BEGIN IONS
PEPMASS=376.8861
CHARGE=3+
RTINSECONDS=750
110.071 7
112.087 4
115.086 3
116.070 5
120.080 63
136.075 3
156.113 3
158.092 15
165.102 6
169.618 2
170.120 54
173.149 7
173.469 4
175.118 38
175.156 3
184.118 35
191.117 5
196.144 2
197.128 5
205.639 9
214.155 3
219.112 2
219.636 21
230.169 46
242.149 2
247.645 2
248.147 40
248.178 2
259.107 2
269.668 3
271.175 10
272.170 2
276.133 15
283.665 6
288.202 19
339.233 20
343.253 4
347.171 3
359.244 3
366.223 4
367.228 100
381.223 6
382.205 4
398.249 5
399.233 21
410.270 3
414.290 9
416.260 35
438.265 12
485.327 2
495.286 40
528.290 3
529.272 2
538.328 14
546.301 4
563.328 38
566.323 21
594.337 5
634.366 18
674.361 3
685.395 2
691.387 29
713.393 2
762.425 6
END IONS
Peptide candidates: {"(+229.16)-HAGAFQLR": 0.99}
Molecular formula: C48[13C]4H82N15[15N]O12; Share of listed intensity explained: 81%; Backbone bonds with an ion: 7 of 7; Taxon: Chaetomium thermophilum; Measured neutral mass: 1127.636 Da
Identified fragments: H immonium at 110.071; R-NH3 immonium at 112.087; F immonium at 120.080; y1-NH3 at 158.092; y1 at 175.118; b1^2 at 184.118; int AF-CO at 191.117; int QL-CO at 214.155; int AF at 219.112; b2^2 at 219.636; cleaved tag at 230.169; int QL at 242.149; b3^2 at 248.147; y2-NH3 at 271.175; int FQ at 276.133; b4^2 at 283.665; y2 at 288.202; a1 at 339.233; int AFQ at 347.171; b1 at 367.228; y3-H2O at 398.249; y3-NH3 at 399.233; a2 at 410.270; y3 at 416.260; b2 at 438.265; b3 at 495.286; a4 at 538.328; y4-NH3 at 546.301; y4 at 563.328; b4 at 566.323; y5 at 634.366; y6-NH3 at 674.361; a5 at 685.395; y6 at 691.387; b5 at 713.393; y7 at 762.425

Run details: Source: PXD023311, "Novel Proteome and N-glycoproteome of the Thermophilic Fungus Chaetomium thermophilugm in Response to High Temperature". The sample was prepared from Thermochaetoides thermophila. The digest was prepared with trypsin. Instrument: Q Exactive Plus (fragmentation by HCD).